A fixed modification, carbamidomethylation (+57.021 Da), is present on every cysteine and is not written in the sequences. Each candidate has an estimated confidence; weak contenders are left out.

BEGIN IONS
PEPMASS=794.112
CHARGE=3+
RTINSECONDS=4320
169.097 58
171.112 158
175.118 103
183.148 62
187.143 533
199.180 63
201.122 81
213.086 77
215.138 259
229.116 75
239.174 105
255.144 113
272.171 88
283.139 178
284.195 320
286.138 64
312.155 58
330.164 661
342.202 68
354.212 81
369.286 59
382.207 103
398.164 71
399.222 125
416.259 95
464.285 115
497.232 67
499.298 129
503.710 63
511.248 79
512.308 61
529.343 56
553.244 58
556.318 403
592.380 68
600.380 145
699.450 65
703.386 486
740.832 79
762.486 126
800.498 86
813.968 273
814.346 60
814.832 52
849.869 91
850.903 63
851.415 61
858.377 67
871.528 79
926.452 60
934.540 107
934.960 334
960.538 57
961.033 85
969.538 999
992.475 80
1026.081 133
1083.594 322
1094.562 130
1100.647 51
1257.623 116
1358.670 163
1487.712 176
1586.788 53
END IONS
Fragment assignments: 175.118 y1, 416.259 y4, 529.343 y5, 600.380 y6, 699.450 y7, 800.498 y8, 871.528 y9, 1100.647 y12, 813.968 y16^2, 969.538 y19^2, 1026.081 y20^2, 1083.594 y21^2, 215.138 b2, 330.164 b3, 960.538 y19-H2O^2, 961.033 y19-NH3^2, 312.155 b3-H2O, 187.143 a2, 201.122 internal TV, 229.116 internal LD, 342.202 internal LDL
Suggested sequence: TLDLPVDQRLEGTAATVALGIAR (confident)
Mods: none
Explained intensity: 46%
Backbone bonds with an ion: 12 of 22
Neutral mass: 2379.314 Da
Stretches of unproven order: T1-L2, P5-D7, Q8-E11, G12-A14, G20-A22
Looks chimeric with: LGLLDPANVETYCGDGLKGFLK, 3+, precursor 794.08. Ions: 171.112 b2, 284.195 b3, 464.285 y4, 512.308 b5, 592.380 y5, 762.486 y7, 1094.562 y10, 1257.623 y11, 1358.670 y12, 1487.712 y13, 1586.788 y14

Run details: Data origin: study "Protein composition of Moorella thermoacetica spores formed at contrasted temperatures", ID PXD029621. The origin of the sample is Moorella thermoacetica ATCC 39073. The protein sample was treated with trypsin for digestion. The mass spectrometer used was Exactive Plus, with HCD as the fragmentation method.